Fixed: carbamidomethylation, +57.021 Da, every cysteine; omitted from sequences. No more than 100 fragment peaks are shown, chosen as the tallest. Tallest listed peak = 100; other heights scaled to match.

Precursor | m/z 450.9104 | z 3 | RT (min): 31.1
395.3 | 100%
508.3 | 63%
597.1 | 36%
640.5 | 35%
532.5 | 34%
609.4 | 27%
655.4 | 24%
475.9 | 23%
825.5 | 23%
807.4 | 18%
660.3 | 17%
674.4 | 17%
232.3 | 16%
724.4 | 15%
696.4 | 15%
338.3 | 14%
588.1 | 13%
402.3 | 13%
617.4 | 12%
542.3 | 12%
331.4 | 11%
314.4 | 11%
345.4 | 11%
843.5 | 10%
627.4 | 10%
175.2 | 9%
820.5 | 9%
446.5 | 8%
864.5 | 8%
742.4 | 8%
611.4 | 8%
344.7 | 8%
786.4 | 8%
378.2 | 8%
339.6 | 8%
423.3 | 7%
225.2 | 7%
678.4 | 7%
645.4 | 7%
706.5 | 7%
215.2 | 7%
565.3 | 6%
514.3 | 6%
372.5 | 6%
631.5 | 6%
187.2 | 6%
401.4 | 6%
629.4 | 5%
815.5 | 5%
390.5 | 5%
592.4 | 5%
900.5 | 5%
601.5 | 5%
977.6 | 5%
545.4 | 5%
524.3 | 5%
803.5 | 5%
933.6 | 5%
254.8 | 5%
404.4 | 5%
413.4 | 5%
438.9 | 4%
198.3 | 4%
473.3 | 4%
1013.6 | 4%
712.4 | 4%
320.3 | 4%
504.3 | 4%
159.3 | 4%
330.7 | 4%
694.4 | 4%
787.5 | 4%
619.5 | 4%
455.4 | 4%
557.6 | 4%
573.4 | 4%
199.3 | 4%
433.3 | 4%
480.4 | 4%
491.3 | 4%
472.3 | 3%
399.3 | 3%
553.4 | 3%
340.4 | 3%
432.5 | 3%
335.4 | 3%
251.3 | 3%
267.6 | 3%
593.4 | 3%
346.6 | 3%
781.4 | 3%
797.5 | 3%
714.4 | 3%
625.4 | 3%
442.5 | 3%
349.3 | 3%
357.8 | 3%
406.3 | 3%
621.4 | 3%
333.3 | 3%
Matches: {"ISHLGFSTLYGR": "99%"}
Calculated mass: 1349.7092 Da
Precursor mass error: +0.1 ppm
Intensity explained: 36%
Measured neutral mass: 1349.709 Da
Explained peaks: 395.3 -> y3 | 508.3 -> y4 or b5 | 609.4 -> y5 | 655.4 -> b6 | 825.5 -> b8-H2O or y7-H2O | 232.3 -> y2 | 724.4 -> b7-H2O | 696.4 -> y6 | 338.3 -> b3 | 843.5 -> y7 or b8 | 175.2 -> y1 | 742.4 -> b7 | 900.5 -> y8 | 1013.6 -> y9 | 433.3 -> b4-H2O

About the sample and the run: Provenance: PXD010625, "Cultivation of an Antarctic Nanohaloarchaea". Sample details: run type: fraction series; organism: Candidatus Nanohaloarchaeum antarcticus with Halorubrum lacusprofundi (enrichment co-culture); material: cells (whole cell protein extract); extract: SDS-PAGE gel slice, in-gel trypsin digest; fraction: gel slice below 52 kDa. The digesting enzyme was trypsin. Instrument for these spectra: Orbitrap Fusion Lumos. Fragments were measured at unit resolution, so match them within 0.5 m/z.